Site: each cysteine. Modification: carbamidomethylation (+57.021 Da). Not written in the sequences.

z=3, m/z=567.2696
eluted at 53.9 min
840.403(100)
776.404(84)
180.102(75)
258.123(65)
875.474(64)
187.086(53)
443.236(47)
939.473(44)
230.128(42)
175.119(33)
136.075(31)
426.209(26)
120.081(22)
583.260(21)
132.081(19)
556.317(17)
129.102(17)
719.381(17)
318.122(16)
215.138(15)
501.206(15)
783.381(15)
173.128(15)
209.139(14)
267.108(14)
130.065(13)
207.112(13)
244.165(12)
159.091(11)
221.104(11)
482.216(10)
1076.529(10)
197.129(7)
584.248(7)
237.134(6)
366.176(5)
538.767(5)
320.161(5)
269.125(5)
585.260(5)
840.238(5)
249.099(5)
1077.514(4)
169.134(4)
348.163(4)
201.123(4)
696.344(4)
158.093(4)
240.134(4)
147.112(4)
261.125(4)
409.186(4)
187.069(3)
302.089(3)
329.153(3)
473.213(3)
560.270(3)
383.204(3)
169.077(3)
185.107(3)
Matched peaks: y1 +R = 175.12 | y3 +FC = 482.22 | y4 +T = 583.26 | y5 +I = 696.34 | y6 +S = 783.38 | y7 +G = 840.40 | y8 +V = 939.47 | y9 +H = 1076.53 | y9++ = 538.77 | b2 +IM[Oxidation] = 261.13 | b3 +S = 348.16 | y1-NH3 = 158.09 | y2-NH3 = 318.12 | b2-CH4SO = 197.13 | b5-CH4SO = 560.27 | a3 = 320.16 | int. EHV = 366.18 | int. SFEH = 501.21 | imm F = 120.08
Best candidate: IM[Oxidation]SFEHVGSITFCR (99%)
Modifications: oxidation on M2
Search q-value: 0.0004
Measured neutral mass: 1698.787 Da
Stretches of unproven order: I1-M2, F4-E5, F12-C13

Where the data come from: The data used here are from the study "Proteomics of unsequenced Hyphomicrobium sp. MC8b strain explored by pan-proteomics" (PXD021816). Sample origin: Hyphomicrobium sp. MC8b. Conditions of this sample: strain: MC8b; material: cells; medium: mineral minimal medium; time: exponential phase; genome: PRJEB40967. Protease used: trypsin. Instrument | Q Exactive HF.